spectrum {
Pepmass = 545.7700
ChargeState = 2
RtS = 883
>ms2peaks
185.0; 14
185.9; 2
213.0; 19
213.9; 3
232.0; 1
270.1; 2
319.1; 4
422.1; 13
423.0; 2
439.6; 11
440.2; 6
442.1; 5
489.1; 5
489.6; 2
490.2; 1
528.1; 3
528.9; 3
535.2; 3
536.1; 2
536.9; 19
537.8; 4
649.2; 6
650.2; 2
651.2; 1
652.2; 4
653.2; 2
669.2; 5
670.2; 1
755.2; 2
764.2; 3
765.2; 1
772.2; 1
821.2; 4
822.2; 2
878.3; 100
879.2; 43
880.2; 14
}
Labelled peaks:
232.0 → y_2
319.1 → y_3
422.1 → y_4
535.2 → y_5
649.2 → y_6
764.2 → y_7
821.2 → y_8
878.3 → y_9
439.6 → y_9^2
489.1 → y_10^2
213.0 → b_2
270.1 → b_3
442.1 → b_5
669.2 → b_7
772.2 → b_8
652.2 → b_7-17
185.0 → a_2
536.9 → parent-18^2
423.0 → y_4 isotope
650.2 → y_6 isotope
653.2 → b_7-17 isotope
670.2 → b_7 isotope
765.2 → y_7 isotope
822.2 → y_8 isotope
879.2 → y_9 isotope
Possible identities:
#1 LVGGDNLCSGR, 99%
Modifications: none | Theoretical neutral mass: 1089.5237 Da | Precursor mass error: +1.6 ppm | Matched intensity: 87% | Backbone bonds with an ion: 9 of 10 | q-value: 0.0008 | From protein: CD5 antigen-like (CD5L, O43866) | Location: 246-256 | Precursor neutral mass: 1089.525 Da

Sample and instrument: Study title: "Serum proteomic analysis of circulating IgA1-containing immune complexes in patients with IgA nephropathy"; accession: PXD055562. The sample was sourced from Homo sapiens. The digest was prepared with trypsin. Acquired on LTQ Orbitrap Velos. Low-resolution MS/MS; allow 0.5 m/z on fragment masses.